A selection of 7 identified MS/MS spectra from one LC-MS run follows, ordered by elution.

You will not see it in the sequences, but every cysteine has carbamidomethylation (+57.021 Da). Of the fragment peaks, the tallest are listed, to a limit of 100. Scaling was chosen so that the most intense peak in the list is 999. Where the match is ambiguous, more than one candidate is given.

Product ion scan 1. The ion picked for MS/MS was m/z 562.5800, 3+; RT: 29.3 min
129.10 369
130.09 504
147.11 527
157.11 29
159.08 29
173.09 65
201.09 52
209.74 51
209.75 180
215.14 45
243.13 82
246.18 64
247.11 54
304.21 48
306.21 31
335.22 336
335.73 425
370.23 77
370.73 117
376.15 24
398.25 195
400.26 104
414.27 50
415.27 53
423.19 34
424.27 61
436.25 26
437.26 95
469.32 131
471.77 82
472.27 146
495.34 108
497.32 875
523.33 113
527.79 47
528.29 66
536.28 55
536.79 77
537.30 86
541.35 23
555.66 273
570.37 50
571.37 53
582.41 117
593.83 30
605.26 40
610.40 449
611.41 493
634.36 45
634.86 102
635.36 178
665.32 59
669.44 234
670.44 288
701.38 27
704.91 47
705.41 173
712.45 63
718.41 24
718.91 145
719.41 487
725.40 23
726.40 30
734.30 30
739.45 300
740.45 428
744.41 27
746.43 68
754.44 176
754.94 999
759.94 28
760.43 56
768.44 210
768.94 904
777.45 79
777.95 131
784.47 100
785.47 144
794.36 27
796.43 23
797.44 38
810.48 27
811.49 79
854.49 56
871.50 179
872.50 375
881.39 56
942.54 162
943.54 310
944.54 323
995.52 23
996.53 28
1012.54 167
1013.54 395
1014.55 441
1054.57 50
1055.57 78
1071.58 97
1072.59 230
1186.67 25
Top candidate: M(ox)VESAAEASEELM(ox)EK [highly likely, 90%]
Ions assigned:
129.10 y1-H2O+
130.09 y1-NH3+
147.11 y1+
247.11 b2+
376.15 b3+
423.19 y3+
536.28 y4+
605.26 b6+
665.32 y5+
734.30 b7+
794.36 y6+
881.39 y7+
Looks chimeric with: RLGAVIEASDVRPAVK (3+, m/z 561.00): y2+ 246.18, b4+ 398.25, y4+ 414.27, b5+ 497.32, y5+ 570.37, b6+ 610.40, y6+ 669.44, b7+ 739.45, y7+ 784.47, b8+ 810.48, y8+ 871.50, y9+ 942.54, b10+ 1012.54, y10+ 1071.58

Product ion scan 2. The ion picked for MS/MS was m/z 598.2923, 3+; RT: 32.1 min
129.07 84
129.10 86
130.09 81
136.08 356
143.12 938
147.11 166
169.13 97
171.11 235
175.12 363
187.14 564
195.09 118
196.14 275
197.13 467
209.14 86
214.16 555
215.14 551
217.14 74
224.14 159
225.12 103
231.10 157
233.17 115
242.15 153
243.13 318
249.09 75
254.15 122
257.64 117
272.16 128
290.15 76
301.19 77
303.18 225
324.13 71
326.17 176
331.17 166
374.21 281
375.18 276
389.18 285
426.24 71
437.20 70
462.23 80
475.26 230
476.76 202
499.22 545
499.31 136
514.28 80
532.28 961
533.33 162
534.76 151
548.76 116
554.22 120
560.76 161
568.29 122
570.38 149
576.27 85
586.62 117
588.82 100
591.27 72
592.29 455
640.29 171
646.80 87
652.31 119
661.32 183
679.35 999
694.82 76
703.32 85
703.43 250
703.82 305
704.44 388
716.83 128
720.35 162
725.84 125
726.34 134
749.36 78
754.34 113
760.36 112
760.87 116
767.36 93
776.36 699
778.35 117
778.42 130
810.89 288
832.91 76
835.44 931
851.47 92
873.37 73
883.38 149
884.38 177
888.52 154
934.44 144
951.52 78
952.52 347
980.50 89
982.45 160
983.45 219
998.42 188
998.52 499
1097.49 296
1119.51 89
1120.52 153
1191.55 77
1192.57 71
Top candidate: QLTEEGHYGVFGTAGAR [almost certain, 99%]
Ions assigned:
129.07 int AG
136.08 imm. Y
175.12 y1+
187.14 int LT-CO
195.09 int GH
197.13 int LT-H2O
214.16 a2+
215.14 int LT
224.14 b2-H2O+
225.12 b2-NH3+
231.10 int TE
242.15 b2+
257.64 y6-H2O++
303.18 y3+
324.13 int EGH
326.17 b3-NH3+
331.17 y7-H2O++
374.21 y4+
389.18 b7-H2O++
475.26 y5+
499.22 b9-H2O++
514.28 y6-H2O+
532.28 y6+
548.76 b10-H2O++
568.29 y11++
592.29 prec-H2O+++
640.29 b6-H2O+
652.31 y13-H2O++
661.32 y13++
679.35 y7+
716.83 y14-H2O++
725.84 y14++
726.34 y14++ 13C
767.36 y15-H2O++
776.36 y15++
778.42 y8+
832.91 y16++
835.44 y9+
998.42 b9-NH3+
1097.49 b10-NH3+

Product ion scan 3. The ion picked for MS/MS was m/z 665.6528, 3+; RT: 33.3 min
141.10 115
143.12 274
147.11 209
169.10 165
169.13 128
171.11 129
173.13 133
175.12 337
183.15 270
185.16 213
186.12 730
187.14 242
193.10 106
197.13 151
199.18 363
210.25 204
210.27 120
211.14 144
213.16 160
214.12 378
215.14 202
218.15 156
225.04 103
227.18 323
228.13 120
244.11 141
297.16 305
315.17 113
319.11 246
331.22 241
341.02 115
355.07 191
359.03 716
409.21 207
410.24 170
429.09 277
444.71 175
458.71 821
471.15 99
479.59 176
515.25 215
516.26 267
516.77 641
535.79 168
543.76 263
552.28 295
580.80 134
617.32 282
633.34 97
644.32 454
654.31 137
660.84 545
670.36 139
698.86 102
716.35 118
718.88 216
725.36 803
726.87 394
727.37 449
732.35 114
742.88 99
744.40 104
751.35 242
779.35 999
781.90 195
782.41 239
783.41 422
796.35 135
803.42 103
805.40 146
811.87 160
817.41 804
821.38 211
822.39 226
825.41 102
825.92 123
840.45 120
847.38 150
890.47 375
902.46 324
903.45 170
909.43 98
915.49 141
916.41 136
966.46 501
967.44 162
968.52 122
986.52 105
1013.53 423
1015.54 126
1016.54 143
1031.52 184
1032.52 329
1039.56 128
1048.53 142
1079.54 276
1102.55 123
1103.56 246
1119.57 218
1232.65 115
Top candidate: RCDYALHLGLTEAGM(ox)GSK [highly likely, 90%]
Ions assigned:
147.11 y1+
458.71 b7++
515.25 b8++
543.76 b9++
644.32 prec-CH4SO+++
732.35 y8-CH4SO+
751.35 a6+
779.35 b6+
796.35 y8+
902.46 y10-CH4SO+
909.43 y9+
916.41 b7+
966.46 y10+
1015.54 y11-CH4SO+
1016.54 y11-CH4SO+ 13C
1079.54 y11+

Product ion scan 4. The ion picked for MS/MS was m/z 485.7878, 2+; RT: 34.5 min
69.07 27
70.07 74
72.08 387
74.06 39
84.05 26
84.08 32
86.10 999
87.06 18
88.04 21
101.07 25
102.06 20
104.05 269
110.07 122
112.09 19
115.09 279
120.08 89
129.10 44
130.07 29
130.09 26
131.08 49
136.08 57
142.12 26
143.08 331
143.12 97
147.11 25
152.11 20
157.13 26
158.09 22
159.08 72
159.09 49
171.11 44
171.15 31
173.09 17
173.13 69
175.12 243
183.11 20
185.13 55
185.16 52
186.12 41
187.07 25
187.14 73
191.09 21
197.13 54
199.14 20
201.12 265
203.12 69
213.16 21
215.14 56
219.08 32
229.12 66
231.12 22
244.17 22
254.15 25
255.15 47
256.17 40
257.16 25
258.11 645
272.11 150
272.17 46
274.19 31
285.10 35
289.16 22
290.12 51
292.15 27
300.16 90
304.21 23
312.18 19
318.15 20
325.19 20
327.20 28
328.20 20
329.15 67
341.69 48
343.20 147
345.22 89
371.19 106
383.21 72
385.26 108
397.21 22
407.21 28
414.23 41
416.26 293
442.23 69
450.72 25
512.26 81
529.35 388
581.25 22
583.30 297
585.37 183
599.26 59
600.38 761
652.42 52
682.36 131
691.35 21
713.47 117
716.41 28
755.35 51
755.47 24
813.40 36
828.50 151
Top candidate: AADIAIAAVR [almost certain, 99%]
Ions assigned:
72.08 imm. V
86.10 imm. L/I
88.04 imm. D
112.09 imm. R-NH3
115.09 a2+
143.08 b2+
143.12 int AV-CO
157.13 int IA-CO
158.09 y1-NH3+
159.08 int AD-CO
171.11 int AV
175.12 y1+
185.13 int IA
187.07 int AD
201.12 int DI-CO
229.12 int DI
256.17 int AIA
257.16 y2-NH3+
258.11 b3+
274.19 y2+
300.16 int ADI
327.20 int AIAA
328.20 y3-NH3+
343.20 a4+
345.22 y3+
371.19 b4+
414.23 a5+
416.26 y4+
442.23 b5+
529.35 y5+
600.38 y6+
713.47 y7+
828.50 y8+

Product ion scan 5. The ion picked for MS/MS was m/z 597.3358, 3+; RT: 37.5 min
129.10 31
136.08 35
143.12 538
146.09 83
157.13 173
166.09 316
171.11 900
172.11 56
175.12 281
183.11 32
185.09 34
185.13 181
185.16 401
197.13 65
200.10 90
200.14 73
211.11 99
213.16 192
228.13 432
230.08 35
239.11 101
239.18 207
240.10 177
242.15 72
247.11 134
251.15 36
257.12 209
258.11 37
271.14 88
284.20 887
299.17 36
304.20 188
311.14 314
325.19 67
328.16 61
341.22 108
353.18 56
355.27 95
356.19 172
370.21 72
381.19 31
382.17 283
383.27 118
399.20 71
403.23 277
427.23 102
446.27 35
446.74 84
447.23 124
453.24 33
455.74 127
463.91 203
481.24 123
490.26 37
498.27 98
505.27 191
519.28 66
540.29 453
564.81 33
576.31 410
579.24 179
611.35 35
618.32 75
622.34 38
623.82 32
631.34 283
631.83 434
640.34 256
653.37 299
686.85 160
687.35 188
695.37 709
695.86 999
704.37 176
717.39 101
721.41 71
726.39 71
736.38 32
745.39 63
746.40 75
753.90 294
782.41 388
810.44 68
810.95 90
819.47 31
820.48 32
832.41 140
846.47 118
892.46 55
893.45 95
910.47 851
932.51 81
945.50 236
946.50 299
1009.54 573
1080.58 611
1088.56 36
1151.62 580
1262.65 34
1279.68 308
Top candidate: VAIVQQAAVQELHVER [almost certain, 99%]
Ions assigned:
143.12 a2+
157.13 int AI-CO
171.11 b2+
172.11 int QA-CO
175.12 y1+
185.13 int AI
185.16 int IV-CO
200.10 int QA
200.14 int VQ-CO
213.16 int IV
228.13 int VQ
240.10 int QE-H2O
242.15 int AAV
251.15 int LH
257.12 int QQ
258.11 int QE
271.14 int QAA
284.20 b3+
299.17 int AVQ
328.16 int QQA
341.22 int IVQ
355.27 a4+
356.19 int VQQ
370.21 int QAAV
383.27 b4+
399.20 int QQAA
403.23 y3+
427.23 int VQQA
446.74 y7-H2O++
447.23 y7-NH3++
455.74 y7++
505.27 y8++
540.29 y4+
576.31 y10++
631.34 y11-H2O++
631.83 y11-NH3++
640.34 y11++
653.37 y5+
695.37 y12-H2O++
695.86 y12-NH3++
704.37 y12++
745.39 y13-NH3++
753.90 y13++
782.41 y6+
810.44 y14++
810.95 y14++ 13C
892.46 y7-H2O+
893.45 y7-NH3+
910.47 y7+
1009.54 y8+
1080.58 y9+
1151.62 y10+
1262.65 y11-NH3+
1279.68 y11+

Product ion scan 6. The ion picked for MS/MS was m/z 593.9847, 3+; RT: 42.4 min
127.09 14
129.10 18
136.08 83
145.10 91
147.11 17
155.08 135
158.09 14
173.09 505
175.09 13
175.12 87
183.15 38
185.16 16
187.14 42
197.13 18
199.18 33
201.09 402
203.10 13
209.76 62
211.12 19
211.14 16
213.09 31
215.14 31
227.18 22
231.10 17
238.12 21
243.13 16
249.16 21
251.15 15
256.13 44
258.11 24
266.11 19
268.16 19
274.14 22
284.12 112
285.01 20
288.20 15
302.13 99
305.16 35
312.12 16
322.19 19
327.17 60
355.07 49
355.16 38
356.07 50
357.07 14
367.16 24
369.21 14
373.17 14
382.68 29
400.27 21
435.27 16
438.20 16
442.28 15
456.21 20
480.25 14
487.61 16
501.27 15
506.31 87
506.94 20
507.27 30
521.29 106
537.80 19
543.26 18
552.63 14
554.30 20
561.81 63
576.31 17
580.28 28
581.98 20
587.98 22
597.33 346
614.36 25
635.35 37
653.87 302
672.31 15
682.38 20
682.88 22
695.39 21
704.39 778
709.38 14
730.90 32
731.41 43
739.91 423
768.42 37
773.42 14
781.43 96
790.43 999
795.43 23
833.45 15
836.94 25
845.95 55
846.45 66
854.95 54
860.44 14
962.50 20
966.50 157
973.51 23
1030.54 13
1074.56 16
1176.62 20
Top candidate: AETATIARPYAEALFR [almost certain, 99%]
Ions assigned:
136.08 imm. Y
158.09 y1-NH3+
173.09 a2+
175.12 y1+
187.14 int TI-CO
197.13 int TI-H2O
201.09 b2+
203.10 int ET-CO
213.09 int ET-H2O
215.14 int TI
231.10 int ET
274.14 a3+
284.12 b3-H2O+
302.13 b3+
305.16 y2-NH3+
322.19 y2+
355.16 b4-H2O+
373.17 b4+
435.27 y3+
442.28 int TIAR
456.21 b5-H2O+
506.31 y4+
561.81 y9++
587.98 prec-H2O+++
597.33 y10++
635.35 y5+
653.87 y11++
695.39 y12-H2O++
704.39 y12++
730.90 y13-H2O++
731.41 y13-H2O++ 13C
739.91 y13++
781.43 y14-H2O++
790.43 y14++
845.95 y15-H2O++
846.45 y15-H2O++ 13C
854.95 y15++
966.50 y8+
1074.56 b10+
1176.62 y10-NH3+

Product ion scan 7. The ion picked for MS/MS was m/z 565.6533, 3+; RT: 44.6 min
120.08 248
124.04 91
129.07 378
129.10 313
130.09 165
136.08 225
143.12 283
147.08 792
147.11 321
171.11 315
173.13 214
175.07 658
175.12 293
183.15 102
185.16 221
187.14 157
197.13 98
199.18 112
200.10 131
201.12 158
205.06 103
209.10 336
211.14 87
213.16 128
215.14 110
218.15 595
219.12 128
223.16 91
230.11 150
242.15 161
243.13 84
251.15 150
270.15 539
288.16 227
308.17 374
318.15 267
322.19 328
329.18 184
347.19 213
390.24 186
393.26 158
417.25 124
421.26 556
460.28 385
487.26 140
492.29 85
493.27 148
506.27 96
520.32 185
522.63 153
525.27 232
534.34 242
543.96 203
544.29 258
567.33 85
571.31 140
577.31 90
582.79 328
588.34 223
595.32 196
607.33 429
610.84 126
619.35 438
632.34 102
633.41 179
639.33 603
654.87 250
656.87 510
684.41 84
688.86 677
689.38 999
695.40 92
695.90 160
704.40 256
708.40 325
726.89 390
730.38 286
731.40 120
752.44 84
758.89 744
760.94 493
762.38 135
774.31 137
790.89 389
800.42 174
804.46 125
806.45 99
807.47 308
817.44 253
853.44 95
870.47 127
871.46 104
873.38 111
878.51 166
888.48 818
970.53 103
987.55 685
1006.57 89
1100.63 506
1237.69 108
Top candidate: SSLVAHLVAQTQLEAK [almost certain, 99%]
Ions assigned:
129.10 y1-H2O+
130.09 y1-NH3+
143.12 int VA-CO
147.08 a2+
147.11 y1+
171.11 int VA
175.07 b2+
185.16 int LV-CO
200.10 int AQ
201.12 y2-NH3+
209.10 int AH
213.16 int LV
215.14 int LE-CO
218.15 y2+
223.16 int HL-CO
230.11 int QT
242.15 int QL
243.13 int LE
251.15 int HL
270.15 b3-H2O+
288.16 b3+
308.17 int VAH
322.19 int AHL
329.18 y3-H2O+
347.19 y3+
421.26 int LVAH
460.28 y4+
567.33 a6+
571.31 y5-NH3+
577.31 b6-H2O+
588.34 y5+
595.32 b6+
610.84 y11-NH3++
619.35 y11++
654.87 y12++
689.38 y6+
695.40 y13-H2O++
704.40 y13++
708.40 b7+
752.44 y14-NH3++
760.94 y14++
800.42 y7-NH3+
804.46 y15++
807.47 b8+
817.44 y7+
870.47 y8-H2O+
878.51 b9+
888.48 y8+
970.53 y9-NH3+
987.55 y9+
1006.57 b10+
1100.63 y10+
1237.69 y11+

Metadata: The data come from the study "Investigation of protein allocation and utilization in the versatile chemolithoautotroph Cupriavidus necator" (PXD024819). Biological source: Cupriavidus necator H16. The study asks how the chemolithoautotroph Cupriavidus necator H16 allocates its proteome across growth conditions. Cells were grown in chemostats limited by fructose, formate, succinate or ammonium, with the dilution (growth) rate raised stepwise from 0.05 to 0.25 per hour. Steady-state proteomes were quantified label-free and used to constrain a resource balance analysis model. Recorded for this sample: strain: H16 (DSM 428); genome: GCA_000009285.2; material: whole cells; setting: chemostat steady state; medium: minimal medium, ammonium limitation (fructose carbon source); dilution rate: 0.25 per hour. Protein digestion was performed with trypsin. Which instrument and fragmentation? Q Exactive HF and HCD.